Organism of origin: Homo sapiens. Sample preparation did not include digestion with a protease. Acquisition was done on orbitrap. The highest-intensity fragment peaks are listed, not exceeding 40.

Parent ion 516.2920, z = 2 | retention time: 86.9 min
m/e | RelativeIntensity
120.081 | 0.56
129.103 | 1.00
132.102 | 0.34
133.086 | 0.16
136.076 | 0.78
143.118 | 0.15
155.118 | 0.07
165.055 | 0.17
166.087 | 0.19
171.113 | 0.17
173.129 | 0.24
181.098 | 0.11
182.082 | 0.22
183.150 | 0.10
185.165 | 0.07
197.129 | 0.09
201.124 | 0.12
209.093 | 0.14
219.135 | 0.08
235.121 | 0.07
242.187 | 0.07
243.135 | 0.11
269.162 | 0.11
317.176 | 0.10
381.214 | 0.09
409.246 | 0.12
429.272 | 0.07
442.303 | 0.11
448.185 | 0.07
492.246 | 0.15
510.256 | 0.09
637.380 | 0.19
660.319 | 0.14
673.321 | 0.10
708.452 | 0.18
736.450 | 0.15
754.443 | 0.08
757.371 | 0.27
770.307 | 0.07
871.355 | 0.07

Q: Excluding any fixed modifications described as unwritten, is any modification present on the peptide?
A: Affirmative: cyclisation to pyroglutamate on the N-terminus.

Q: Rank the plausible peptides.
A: (pyro)-QPTVTIKVY
Conf.: almost certain

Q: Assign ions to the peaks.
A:
136.076: imm Y
182.082: y_1
492.246: b_5-H2O
209.093: b_2
409.246: y_3
442.303: int VTIK
181.098: a_2
510.256: b_5

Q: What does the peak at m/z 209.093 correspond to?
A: The ion b_2 gives the peak at m/z 209.093; it corresponds to the first 2 residues (QP), charge 1+.

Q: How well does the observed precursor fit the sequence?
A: By calculation the m/z is 516.2922, which means an error of -0.4 ppm.

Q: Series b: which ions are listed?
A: b2 and b5.